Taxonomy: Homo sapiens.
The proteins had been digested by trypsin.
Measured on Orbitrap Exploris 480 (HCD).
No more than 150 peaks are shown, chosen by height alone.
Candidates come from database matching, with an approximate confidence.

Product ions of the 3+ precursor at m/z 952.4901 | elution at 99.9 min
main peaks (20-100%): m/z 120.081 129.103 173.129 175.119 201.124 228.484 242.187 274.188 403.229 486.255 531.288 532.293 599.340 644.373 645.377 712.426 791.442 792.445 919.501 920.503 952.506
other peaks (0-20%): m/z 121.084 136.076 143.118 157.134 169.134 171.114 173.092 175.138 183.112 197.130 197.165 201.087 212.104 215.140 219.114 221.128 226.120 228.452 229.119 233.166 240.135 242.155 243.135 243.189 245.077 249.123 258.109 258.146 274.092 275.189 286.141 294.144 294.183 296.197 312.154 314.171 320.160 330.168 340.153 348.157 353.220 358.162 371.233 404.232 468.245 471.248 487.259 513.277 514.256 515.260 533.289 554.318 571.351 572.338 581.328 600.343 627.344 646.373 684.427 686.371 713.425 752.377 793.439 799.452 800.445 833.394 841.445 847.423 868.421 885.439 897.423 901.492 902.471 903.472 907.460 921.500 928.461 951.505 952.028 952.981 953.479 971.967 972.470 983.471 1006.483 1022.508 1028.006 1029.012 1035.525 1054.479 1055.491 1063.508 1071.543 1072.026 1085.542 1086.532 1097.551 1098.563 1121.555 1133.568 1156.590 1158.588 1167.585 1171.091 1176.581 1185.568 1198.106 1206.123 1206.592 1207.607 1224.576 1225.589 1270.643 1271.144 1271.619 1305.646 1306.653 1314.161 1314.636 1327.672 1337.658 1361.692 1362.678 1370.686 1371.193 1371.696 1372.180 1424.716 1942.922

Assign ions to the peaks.
mz,ion
120.081,Imm-F
121.084,Imm-F iso1
143.118,int. LG-CO
171.114,int. LG
173.092,int. AE-CO
173.129,int. LS-CO
175.119,y1
183.112,int. LS-H2O
201.087,int. AE
201.124,int. LS
215.140,int. EL-CO
219.114,int. FA
221.128,int. TF-CO
229.119,int. DI
240.135,int. KE-H2O
242.187,b2
243.135,int. EL
243.189,b2 iso1
245.077,int. ED
249.123,int. TF
258.109,int. QE
258.146,int. KE
274.188,y2
275.189,y2 iso1
312.154,int. ELS-H2O
314.171,int. AEL
320.160,int. TFA
330.168,int. ELS
340.153,int. EDI-H2O
348.157,int. FAE
353.220,b3-H2O
358.162,int. EDI
371.233,b3
403.229,y3
404.232,y3 iso1
468.245,b4-H2O
471.248,int. EDIL
486.255,b4
487.259,b4 iso1
513.277,y4-H2O
531.288,y4
532.293,y4 iso1
581.328,b5-H2O
599.340,b5
600.343,b5 iso1
627.344,y5-NH3
644.373,y5
645.377,y5 iso1
684.427,a6
712.426,b6
713.425,b6 iso1
791.442,y6
792.445,y6 iso1
799.452,b7
885.439,b8-NH3
901.492,y7-H2O
902.471,b8
903.472,b8 iso1
919.501,y7
920.503,y7 iso1
921.500,y7 iso2
1022.508,y8
1097.551,b20-H2O(2+)

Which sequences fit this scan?
#1 LKEDILSCTFAELSLGLCQFIQEVR - 0.98

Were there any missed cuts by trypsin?
The enzyme failed to cut after K2, giving a count of 1.

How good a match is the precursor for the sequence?
Theoretical m/z = 952.4942, thus error = -4.3 ppm.